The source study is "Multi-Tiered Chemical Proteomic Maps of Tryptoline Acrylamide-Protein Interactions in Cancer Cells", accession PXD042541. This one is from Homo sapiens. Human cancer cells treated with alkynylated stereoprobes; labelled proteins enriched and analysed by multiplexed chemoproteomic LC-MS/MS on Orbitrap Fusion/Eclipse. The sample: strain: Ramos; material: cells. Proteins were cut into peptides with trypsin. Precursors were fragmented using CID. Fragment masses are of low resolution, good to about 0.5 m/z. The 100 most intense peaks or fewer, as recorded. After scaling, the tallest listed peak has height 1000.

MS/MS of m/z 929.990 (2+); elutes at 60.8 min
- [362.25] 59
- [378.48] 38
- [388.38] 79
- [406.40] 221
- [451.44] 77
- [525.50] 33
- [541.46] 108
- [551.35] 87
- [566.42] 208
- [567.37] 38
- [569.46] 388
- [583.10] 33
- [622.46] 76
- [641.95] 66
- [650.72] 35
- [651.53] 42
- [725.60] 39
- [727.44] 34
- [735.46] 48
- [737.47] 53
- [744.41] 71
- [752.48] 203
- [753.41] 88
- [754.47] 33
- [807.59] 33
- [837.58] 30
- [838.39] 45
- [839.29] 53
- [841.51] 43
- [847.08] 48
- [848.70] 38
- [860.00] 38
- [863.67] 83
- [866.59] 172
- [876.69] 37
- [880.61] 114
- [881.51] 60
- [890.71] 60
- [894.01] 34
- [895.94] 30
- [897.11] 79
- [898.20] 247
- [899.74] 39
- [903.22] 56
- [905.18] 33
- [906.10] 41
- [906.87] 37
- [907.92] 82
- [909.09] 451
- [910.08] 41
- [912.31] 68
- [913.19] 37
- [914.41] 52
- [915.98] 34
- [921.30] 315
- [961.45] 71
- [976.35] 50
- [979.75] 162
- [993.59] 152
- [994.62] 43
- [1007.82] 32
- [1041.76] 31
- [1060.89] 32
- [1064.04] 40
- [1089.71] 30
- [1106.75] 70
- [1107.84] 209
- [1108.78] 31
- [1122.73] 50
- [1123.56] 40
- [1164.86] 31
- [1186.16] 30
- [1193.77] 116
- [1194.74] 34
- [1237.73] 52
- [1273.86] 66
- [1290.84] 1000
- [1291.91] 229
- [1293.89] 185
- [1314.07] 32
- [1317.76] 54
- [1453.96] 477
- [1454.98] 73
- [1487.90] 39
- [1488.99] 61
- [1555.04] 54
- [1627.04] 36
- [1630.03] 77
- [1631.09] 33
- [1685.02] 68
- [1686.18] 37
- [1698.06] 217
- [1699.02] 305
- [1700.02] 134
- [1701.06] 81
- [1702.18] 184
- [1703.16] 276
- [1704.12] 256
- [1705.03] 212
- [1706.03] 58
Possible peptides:
  [+304.2071]-TYPSLLQGEYNNR: 99%
PTMs: a TMTpro tag on the N-terminus | Chemical formula: C76[13C]7H128N20[15N]2O26 | Calculated monoisotopic mass: 1857.9546 Da | Share of listed intensity explained: 50% | Order taken from the database: Y10-N12
Marked peaks:
566.42: y4
752.48: y6 +GE
880.61: y7 +Q
993.59: y8 +L
1106.75: y9 +L
1193.77: y10 +S
1290.84: y11 +P
1453.96: y12 +Y
406.40: b1 +[+304.2071]-T
569.46: b2 +Y
866.59: b5 +PSL
979.75: b6 +L
1107.84: b7 +Q
1164.86: b8 +G
1293.89: b9 +E
1685.02: b12 +YNN
1273.86: y11-17
551.35: b2-18
848.70: b5-18
378.48: a1
541.46: a2
725.60: a4
921.30: p-18(2+)
567.37: y4+i
753.41: y6+i
881.51: y7+i
994.62: y8+i
1108.78: b7+i
1194.74: y10+i
1291.91: y11+i
1454.98: y12+i
1686.18: b12+i